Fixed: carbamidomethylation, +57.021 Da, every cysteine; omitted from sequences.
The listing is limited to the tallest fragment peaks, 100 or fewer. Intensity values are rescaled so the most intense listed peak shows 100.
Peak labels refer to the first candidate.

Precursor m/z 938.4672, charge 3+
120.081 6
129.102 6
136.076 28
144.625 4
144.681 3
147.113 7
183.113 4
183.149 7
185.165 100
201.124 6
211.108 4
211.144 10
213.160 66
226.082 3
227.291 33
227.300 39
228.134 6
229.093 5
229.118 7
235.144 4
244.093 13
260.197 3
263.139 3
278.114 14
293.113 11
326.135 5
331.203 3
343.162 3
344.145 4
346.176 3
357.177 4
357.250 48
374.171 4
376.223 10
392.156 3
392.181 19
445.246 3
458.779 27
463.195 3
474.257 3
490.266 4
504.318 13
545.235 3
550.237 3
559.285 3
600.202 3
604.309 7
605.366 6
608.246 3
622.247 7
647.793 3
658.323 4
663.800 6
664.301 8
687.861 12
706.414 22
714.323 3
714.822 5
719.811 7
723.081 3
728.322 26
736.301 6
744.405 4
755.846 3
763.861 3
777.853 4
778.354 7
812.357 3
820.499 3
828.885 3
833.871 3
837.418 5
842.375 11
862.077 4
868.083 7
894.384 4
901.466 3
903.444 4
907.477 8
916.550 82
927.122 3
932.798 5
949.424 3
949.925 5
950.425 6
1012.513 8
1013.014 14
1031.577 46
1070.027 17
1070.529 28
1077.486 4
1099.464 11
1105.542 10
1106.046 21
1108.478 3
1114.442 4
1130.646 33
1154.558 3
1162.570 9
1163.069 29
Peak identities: F immonium = 120.081, y1-H2O = 129.102, Y immonium = 136.076, y1 = 147.113, int(PI-CO) = 183.149, a2 = 185.165, int(EV-CO) = 201.124, int(EV-H2O) = 211.108, int(PI) = 211.144, b2 = 213.160, int(NE-H2O) = 226.082, int(IN) = 228.134, int(NN) = 229.093, int(EV) = 229.118, int(VY-CO) = 235.144, int(NE) = 244.093, y2 = 260.197, int(VY) = 263.139, int(YN) = 278.114, int(EVD-H2O) = 326.135, int(NEV) = 343.162, int(EVD) = 344.145, int(TFP) = 346.176, int(INE) = 357.177, y3 = 357.250, b3 = 376.223, int(YNN) = 392.156, y8++ = 458.779, int(YNNA) = 463.195, b4 = 490.266, y4 = 504.318, b5 = 604.309, y5 = 605.366, b6-NH3 = 658.323, y6 = 706.414, y13++ = 744.405, y8 = 916.550, prec-NH3+++ = 932.798, y18++ = 1012.513, y18++ isotope = 1013.014, y9 = 1031.577, y19++ = 1070.027, y19++ isotope = 1070.529, b10 = 1099.464, y20++ = 1105.542, y20++ isotope = 1106.046, y10 = 1130.646, y21++ = 1162.570
Interpretation: IVYNNADGTEINEVEVDPITTFPLK, carrying a sodium ion in place of a proton (+21.982 Da) at an undetermined site (confidence 90%)
Protein: Collagen alpha-1(XIV) chain (COL14A1, Q05707)

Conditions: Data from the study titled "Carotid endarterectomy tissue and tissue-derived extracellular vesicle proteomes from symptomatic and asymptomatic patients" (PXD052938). The sample under study is from Homo sapiens. Carotid endarterectomy specimens from symptomatic and asymptomatic patients were dissected into the maximally diseased plaque zone and adjacent marginal zones. Extracellular vesicles were isolated from each region and profiled by label-free proteomics alongside a subset of intact tissues. The aim is to see how the plaque vesicle proteome differs by symptom status and tissue region. enzyme=trypsin. Fragmentation: HCD; instrument: Orbitrap Exploris 480.